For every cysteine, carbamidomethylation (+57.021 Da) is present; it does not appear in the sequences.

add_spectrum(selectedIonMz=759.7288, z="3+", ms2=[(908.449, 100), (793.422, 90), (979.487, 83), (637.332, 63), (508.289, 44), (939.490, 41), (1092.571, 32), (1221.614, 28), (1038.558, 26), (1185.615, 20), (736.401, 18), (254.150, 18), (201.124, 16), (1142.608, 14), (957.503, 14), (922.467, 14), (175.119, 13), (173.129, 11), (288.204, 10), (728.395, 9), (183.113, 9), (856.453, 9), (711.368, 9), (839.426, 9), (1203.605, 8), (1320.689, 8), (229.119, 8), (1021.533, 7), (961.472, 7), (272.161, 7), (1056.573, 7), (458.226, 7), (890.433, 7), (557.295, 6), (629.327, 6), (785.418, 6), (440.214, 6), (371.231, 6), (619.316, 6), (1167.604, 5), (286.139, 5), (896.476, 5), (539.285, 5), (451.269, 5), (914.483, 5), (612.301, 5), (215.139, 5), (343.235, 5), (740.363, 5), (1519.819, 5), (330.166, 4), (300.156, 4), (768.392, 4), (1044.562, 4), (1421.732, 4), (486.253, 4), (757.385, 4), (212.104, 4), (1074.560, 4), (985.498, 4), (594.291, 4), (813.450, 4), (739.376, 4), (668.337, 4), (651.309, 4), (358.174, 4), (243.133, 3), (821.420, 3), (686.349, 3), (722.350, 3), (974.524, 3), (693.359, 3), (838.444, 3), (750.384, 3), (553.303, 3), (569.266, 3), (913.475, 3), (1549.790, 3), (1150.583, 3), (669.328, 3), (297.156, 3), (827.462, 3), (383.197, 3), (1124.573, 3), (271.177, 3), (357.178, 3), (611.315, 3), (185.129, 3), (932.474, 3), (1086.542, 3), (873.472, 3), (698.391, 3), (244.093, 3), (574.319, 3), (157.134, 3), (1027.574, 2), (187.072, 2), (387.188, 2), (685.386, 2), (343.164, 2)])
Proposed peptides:
- VTAVDAK(carb)GATVELADGVEGYLR: probable
Molecular formula: C98H161N27O35 | Calculated monoisotopic mass: 2276.1648 Da | Mass error: -0.1 ppm | Bond coverage: 20 of 21 | Protein: 30S ribosomal protein S1 (rpsA, A0A144M1H7) | Species: Enterobacter cloacae
Assignments: int. LA-CO at 157.134 | a2 at 173.129 | y1 at 175.119 | b2-H2O at 183.113 | int. LA at 185.129 | int. DA at 187.072 | b2 at 201.124 | int. EL-CO at 215.139 | int. VE at 229.119 | int. EL at 243.133 | int. ADG at 244.093 | b3-H2O at 254.150 | y2-NH3 at 271.177 | b3 at 272.161 | int. AVD at 286.139 | y2 at 288.204 | int. LAD at 300.156 | int. TVE at 330.166 | int. ADGV at 343.164 | a4 at 343.235 | int. AVDA at 357.178 | int. DAK(carb) at 358.174 | b4 at 371.231 | int. TAVD at 387.188 | y3 at 451.269 | b5 at 486.253 | y4 at 508.289 | b6-H2O at 539.285 | b6 at 557.295 | y11^2 at 611.315 | y5-H2O at 619.316 | y5 at 637.332 | y13^2 at 711.368 | b7 at 728.395 | y6 at 736.401 | b8-NH3 at 768.392 | b8 at 785.418 | y7 at 793.422 | b9-H2O at 838.444 | b9-NH3 at 839.426 | b9 at 856.453 | y8-H2O at 890.433 | y17^2 at 896.476 | y8 at 908.449 | b10-H2O at 939.490 | b10 at 957.503 | y9-H2O at 961.472 | y9 at 979.487 | b11-H2O at 1038.558 | b11 at 1056.573 | y10-H2O at 1074.560 | y10 at 1092.571 | b12-H2O at 1167.604 | b12 at 1185.615 | y11-H2O at 1203.605 | y11 at 1221.614 | y12 at 1320.689 | y13 at 1421.732 | y15 at 1549.790

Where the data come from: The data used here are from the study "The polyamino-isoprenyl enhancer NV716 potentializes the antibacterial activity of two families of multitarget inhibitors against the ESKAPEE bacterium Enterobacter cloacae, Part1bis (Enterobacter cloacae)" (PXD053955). Species sampled: Enterobacter cloacae. Sample conditions: strain: ATCC 23355; material: cell lysate; extract: streptavidin enrichment of click-labelled proteins. Proteolytic enzyme: trypsin. MS instrument: Q Exactive Plus. Fragment peaks have been charge-reduced to 1+ wherever their charge could be determined.